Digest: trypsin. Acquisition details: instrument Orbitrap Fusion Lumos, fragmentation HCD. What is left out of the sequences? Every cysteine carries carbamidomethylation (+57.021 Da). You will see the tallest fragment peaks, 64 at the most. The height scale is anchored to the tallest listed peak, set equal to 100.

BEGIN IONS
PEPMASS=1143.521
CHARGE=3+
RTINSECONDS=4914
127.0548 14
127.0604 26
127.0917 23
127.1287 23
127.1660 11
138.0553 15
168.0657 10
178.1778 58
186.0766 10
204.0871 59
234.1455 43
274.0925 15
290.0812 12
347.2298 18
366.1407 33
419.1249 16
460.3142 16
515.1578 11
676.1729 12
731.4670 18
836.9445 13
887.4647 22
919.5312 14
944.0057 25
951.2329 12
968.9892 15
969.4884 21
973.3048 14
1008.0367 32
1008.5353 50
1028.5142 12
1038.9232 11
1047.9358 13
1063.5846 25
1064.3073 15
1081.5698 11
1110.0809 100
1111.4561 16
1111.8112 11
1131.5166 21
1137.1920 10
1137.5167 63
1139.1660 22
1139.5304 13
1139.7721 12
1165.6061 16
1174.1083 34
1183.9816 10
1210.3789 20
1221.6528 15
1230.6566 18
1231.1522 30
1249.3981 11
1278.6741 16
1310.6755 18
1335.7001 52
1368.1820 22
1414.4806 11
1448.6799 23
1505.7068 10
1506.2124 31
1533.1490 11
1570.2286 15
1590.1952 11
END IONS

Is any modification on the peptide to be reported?
Yes. To be listed: deamidation on N4.

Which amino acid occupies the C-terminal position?
Lysine [K].

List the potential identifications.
{"ECEN(+0.98)CDCLQGFQLTHSLGGGTGSGMGTLLISK": "strong"}

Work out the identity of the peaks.
ion	m/z
y(2)	234.15
b(2)	290.08
y(3)	347.23
b(3)	419.12
y(4)	460.31
b(5)-H2O	676.17
y(7)	731.47
y(18)++	836.94
y(19)++	887.46
y(9)	919.53
y(20)++	944.01
b(7)-H2O	951.23
y(21)++	1008.04
y(21)++ 13C	1008.54
y(11)	1063.58
b(8)-H2O	1064.31
y(22)++	1081.57
y(23)++	1110.08
prec-H2O+++	1137.52
y(24)-NH3++	1165.61
y(24)++	1174.11
b(9)	1210.38
y(13)	1221.65
y(25)++	1230.66
y(25)++ 13C	1231.15
b(10)-H2O	1249.40
y(14)	1278.67
y(26)++	1310.68
y(15)	1335.70
y(27)++	1368.18
b(11)	1414.48
y(29)++	1505.71
y(29)++ 13C	1506.21
b(29)-NH3++	1533.15
y(30)++	1570.23